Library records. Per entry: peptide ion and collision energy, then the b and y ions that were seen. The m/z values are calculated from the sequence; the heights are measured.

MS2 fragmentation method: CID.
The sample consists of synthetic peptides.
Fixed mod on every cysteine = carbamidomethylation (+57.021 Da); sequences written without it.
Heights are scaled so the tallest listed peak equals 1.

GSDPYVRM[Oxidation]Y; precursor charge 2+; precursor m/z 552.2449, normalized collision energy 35
182.081 ... 0.025 y1, 260.088 ... 0.037 b3, 329.117 ... 0.024 y2, 357.140 ... 0.025 b4
374.178 ... 0.017 y5++, 388.190 ... 0.005 b7++, 422.705 ... 1.000 y6++, 461.708 ... 0.170 b8++
480.218 ... 0.221 y7++, 485.218 ... 0.297 y3, 520.204 ... 0.187 b5, 523.734 ... 0.051 y8++
584.286 ... 0.089 y4, 619.272 ... 0.213 b6, 747.349 ... 0.052 y5, 775.373 ... 0.038 b7
844.402 ... 0.265 y6, 922.409 ... 0.036 b8, 959.429 ... 0.027 y7, 1046.461 ... 0.001 y8

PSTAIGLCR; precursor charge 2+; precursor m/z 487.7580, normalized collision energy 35
175.119 ... 0.024 y1, 185.092 ... 0.093 b2, 253.131 ... 0.002 y4++, 286.140 ... 0.072 b3
309.673 ... 0.044 y5++, 335.150 ... 0.087 y2, 345.192 ... 0.010 y6++, 357.177 ... 0.239 b4
439.232 ... 0.176 y8++, 448.234 ... 0.116 y3, 505.255 ... 1.000 y4, 527.282 ... 0.030 b6
618.339 ... 0.450 y5, 640.366 ... 0.026 b7, 689.376 ... 0.200 y6, 790.424 ... 0.338 y7
800.397 ... 0.031 b8, 877.456 ... 0.173 y8

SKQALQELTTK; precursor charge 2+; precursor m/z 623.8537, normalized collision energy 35
216.134 ... 0.257 b2, 248.160 ... 0.059 y2, 296.171 ... 0.015 y5++, 344.193 ... 0.187 b3
349.208 ... 0.156 y3, 360.200 ... 0.005 y6++, 393.211 ... 0.001 b7++, 415.230 ... 0.118 b4
449.753 ... 0.012 b8++, 452.261 ... 0.016 y8++, 462.292 ... 0.173 y4, 500.277 ... 0.046 b9++
516.290 ... 0.034 y9++, 528.314 ... 0.217 b5, 550.801 ... 0.012 b10++, 580.338 ... 0.137 y10++
591.335 ... 0.250 y5, 656.373 ... 0.070 b6, 719.393 ... 0.417 y6, 785.415 ... 0.105 b7
832.477 ... 0.463 y7, 898.499 ... 0.184 b8, 903.515 ... 0.917 y8, 999.547 ... 0.100 b9
1031.573 ... 1.000 y9, 1100.595 ... 0.070 b10, 1159.668 ... 0.001 y10

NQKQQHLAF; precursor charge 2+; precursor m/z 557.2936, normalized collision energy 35
166.086 ... 0.016 y1, 237.123 ... 0.049 y2, 243.109 ... 0.182 b2, 244.137 ... 0.014 y4++
250.135 ... 0.001 b4++, 308.166 ... 0.002 y5++, 314.164 ... 0.004 b5++, 350.207 ... 0.040 y3
371.204 ... 0.020 b3, 372.195 ... 0.004 y6++, 382.694 ... 0.096 b6++, 436.243 ... 0.054 y7++
439.236 ... 0.536 b7++, 474.754 ... 1.000 b8++, 487.266 ... 0.130 y4, 499.262 ... 0.050 b4
500.272 ... 0.101 y8++, 615.325 ... 0.047 y5, 627.321 ... 0.076 b5, 743.383 ... 0.065 y6
764.380 ... 0.152 b6, 871.478 ... 0.257 y7, 877.464 ... 0.065 b7, 948.501 ... 0.017 b8
999.537 ... 0.020 y8

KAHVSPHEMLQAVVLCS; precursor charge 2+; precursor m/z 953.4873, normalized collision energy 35
266.081 ... 0.004 y2, 337.198 ... 0.012 b3, 379.165 ... 0.038 y3, 436.267 ... 0.040 b4
478.233 ... 0.041 y4, 509.250 ... 0.004 b9++, 523.299 ... 0.042 b5, 565.792 ... 0.020 b10++
577.301 ... 0.021 y5, 620.352 ... 0.012 b6, 629.822 ... 0.054 b11++, 643.815 ... 0.007 y11++
648.339 ... 0.022 y6, 665.340 ... 0.117 b12++, 692.342 ... 0.020 y12++, 714.874 ... 0.416 b13++
735.858 ... 0.023 y13++, 757.410 ... 0.032 b7, 764.409 ... 0.878 b14++, 776.397 ... 0.031 y7
785.392 ... 0.020 y14++, 820.951 ... 1.000 b15++, 853.921 ... 0.055 y15++, 886.453 ... 0.139 b8
889.440 ... 0.074 y16++, 889.481 ... 0.074 y8, 900.966 ... 0.754 b16++

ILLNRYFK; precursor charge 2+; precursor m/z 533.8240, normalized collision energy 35
227.175 ... 0.207 b2, 294.181 ... 0.087 y2, 307.176 ... 0.002 y4++, 340.259 ... 0.022 b3
364.198 ... 0.015 y5++, 387.237 ... 0.012 b6++, 420.740 ... 0.478 y6++, 454.302 ... 0.002 b4
457.245 ... 0.060 y3, 477.282 ... 0.585 y7++, 610.404 ... 0.089 b5, 613.346 ... 0.054 y4
727.389 ... 0.327 y5, 773.467 ... 0.185 b6, 840.473 ... 1.000 y6, 920.535 ... 0.469 b7
953.557 ... 0.083 y7

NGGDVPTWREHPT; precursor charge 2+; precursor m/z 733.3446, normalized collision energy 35
217.118 ... 0.122 y2, 229.093 ... 0.010 b3, 344.120 ... 0.206 b4, 354.177 ... 0.028 y3
413.204 ... 0.005 y6++, 443.188 ... 0.101 b5, 463.728 ... 0.008 y7++, 483.220 ... 0.016 y4
492.238 ... 0.001 b9++, 512.254 ... 0.146 y8++, 540.241 ... 0.004 b6, 561.788 ... 0.653 y9++
619.302 ... 0.018 y10++, 625.289 ... 0.498 b11++, 639.321 ... 0.089 y5, 641.289 ... 0.012 b7
647.812 ... 0.051 y11++, 673.815 ... 0.127 b12++, 676.323 ... 0.082 y12++, 825.400 ... 0.060 y6
827.368 ... 0.008 b8, 926.448 ... 0.046 y7, 983.469 ... 0.051 b9, 1023.501 ... 1.000 y8
1112.512 ... 0.105 b10, 1122.569 ... 0.108 y9, 1237.596 ... 0.015 y10, 1249.571 ... 0.581 b11
1294.617 ... 0.016 y11